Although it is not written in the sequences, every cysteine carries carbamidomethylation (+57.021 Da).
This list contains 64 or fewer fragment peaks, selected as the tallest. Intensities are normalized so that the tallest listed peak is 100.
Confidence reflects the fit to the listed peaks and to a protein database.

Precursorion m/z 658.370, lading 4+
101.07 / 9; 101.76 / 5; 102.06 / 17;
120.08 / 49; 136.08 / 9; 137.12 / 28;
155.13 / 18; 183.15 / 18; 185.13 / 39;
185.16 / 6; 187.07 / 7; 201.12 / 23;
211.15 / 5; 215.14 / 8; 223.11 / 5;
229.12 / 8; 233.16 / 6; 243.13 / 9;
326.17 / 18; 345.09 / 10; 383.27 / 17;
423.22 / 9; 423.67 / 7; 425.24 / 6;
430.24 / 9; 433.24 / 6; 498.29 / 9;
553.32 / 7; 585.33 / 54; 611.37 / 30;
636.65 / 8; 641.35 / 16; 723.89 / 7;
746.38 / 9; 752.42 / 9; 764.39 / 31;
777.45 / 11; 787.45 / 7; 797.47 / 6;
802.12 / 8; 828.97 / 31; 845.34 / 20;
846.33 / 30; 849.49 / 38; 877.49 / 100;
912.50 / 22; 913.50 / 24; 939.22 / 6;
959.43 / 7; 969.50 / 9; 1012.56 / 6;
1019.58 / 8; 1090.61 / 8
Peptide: VEGR(+10)PGASLPPLDLQALEK(+8)ELVDR(+10)
Match confidence: 0.90
Modified residues: a heavy SILAC label on R4, a heavy SILAC label on K19 and a heavy SILAC label on R24
Bonds covered: 10 of 23
Protein: Pyruvate carboxylase, mitochondrial (PC, P11498)
Order taken from the database: V1-E2, G3-S8, P11-L12, D13-Q15, L17-E18, E20-D23
Marked peaks:
185.13 y1
641.35 y5
777.45 y6
1019.58 y8
1090.61 y9
723.89 y12^2+
828.97 y14^2+
585.33 y15^3+
229.12 b2
764.39 b8
877.49 b9
746.38 b8-H2O
430.24 b9-H2O^2+
201.12 a2
849.49 a9
183.15 int. LP-CO
187.07 int. EG
211.15 int. LP
215.14 int. LE-CO
243.13 int. LE
326.17 int. PLD
423.22 int. PPLD
101.07 imm. Q
102.06 imm. E

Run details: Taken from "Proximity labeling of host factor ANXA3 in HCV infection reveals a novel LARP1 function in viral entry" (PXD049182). Sample conditions: organism: Homo sapiens; hepatitis C virus; strain: Huh7.5; material: cell lysate streptavidin pull-down; extract: biotinylated proteins, streptavidin enrichment, in-gel trypsin digest. Protease: trypsin. MS instrument: Q Exactive | fragmentation: HCD.